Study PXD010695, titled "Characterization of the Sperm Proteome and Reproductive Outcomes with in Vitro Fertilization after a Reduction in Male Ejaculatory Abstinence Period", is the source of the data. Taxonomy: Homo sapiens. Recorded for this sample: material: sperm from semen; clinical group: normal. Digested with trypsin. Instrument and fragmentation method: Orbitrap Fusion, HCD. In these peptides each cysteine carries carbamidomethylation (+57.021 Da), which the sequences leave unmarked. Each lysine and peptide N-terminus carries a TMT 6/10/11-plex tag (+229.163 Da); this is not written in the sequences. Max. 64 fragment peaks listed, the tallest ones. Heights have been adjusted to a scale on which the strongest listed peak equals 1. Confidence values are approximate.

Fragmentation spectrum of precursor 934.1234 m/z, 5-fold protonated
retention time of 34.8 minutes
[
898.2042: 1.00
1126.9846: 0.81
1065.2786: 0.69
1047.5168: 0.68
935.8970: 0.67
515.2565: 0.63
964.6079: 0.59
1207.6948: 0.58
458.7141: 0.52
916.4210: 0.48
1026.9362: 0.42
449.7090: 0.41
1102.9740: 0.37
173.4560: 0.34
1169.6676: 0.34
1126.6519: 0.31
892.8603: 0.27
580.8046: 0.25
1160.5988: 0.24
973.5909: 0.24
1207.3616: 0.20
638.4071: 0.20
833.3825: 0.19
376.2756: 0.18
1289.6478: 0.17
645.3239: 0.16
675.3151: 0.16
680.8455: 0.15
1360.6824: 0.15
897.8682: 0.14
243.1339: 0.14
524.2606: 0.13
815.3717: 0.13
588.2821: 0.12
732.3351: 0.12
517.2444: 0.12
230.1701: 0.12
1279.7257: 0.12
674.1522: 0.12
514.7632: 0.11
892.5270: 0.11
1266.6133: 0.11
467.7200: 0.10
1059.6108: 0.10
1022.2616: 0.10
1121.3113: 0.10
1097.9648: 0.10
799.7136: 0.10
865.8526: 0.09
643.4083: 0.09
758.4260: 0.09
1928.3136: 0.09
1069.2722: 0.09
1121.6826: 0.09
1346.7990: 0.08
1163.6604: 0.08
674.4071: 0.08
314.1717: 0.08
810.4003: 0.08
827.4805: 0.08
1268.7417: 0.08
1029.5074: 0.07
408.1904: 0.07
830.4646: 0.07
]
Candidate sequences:
#1 DGN[+0.9840]ASGTTLLEALDCILPPTRPTDKPLRLPLQDVYK (0.95)
Modifications: deamidation on N3
Formula: C199[13C]12H348N49[15N]3O63S
Error: +3.1 ppm
Intensity explained: 66%
Neutral mass: 4665.581 Da
Stretches of unproven order: D1-N3, T8-L9, P19-D24, K25-D33, V34-Y35
What each peak is: y1 = 376.2756 | y3 = 638.4071 | y12^2+ = 964.6079 | y12^3+ = 643.4083 | y18^3+ = 865.8526 | y19^2+ = 1346.7990 | y19^3+ = 898.2042 | y20^3+ = 935.8970 | y21^3+ = 973.5909 | y22^3+ = 1026.9362 | y23^3+ = 1065.2786 | y24^3+ = 1102.9740 | y25^3+ = 1126.6519 | y26^3+ = 1169.6676 | y27^3+ = 1207.3616 | b3 = 517.2444 | b4 = 588.2821 | b5 = 675.3151 | b6 = 732.3351 | b7 = 833.3825 | b9 = 1047.5168 | b10 = 1160.5988 | b11 = 1289.6478 | b12 = 1360.6824 | b7-H2O = 815.3717 | b8-H2O = 916.4210 | b9-H2O = 1029.5074 | int. LE = 243.1339 | int. LEA = 314.1717 | whole tag = 230.1701 | y25^3+ isotope = 1126.9846 | y27^3+ isotope = 1207.6948